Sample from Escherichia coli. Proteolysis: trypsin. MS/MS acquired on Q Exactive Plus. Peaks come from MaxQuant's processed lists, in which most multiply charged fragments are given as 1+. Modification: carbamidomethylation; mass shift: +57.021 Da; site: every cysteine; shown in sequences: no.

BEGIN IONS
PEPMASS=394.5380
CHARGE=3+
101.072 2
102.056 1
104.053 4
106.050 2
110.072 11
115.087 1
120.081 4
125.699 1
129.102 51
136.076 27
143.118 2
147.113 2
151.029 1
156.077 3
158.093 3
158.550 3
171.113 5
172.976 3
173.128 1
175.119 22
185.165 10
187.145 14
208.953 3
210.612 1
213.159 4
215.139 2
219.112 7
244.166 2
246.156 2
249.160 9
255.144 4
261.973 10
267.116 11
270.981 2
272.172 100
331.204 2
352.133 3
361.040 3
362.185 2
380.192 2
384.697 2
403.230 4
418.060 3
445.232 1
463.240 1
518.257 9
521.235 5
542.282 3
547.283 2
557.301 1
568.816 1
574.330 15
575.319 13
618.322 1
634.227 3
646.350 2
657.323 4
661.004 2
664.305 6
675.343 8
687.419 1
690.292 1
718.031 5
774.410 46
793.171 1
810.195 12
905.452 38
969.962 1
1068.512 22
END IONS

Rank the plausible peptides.
IYMGAKDVER (confident, 99%)

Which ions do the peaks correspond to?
{"y7": 774.41, "y8": 905.45, "immonium Y": 136.08, "y1": 175.12, "y9": 1068.51, "y4": 518.26, "a2": 249.16, "y3": 403.23, "immonium M": 104.05, "y1-NH3": 158.09, "YMG internal": 352.13, "y5": 646.35, "immonium E": 102.06}

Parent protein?
Tryptophan synthase beta chain (trpB, Q8X7B6), residues 132 to 141.

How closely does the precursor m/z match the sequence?
We calculate m/z 394.5376, so the error is +1.0 ppm.

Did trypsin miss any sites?
The chain stayed uncut after K6, which makes 1.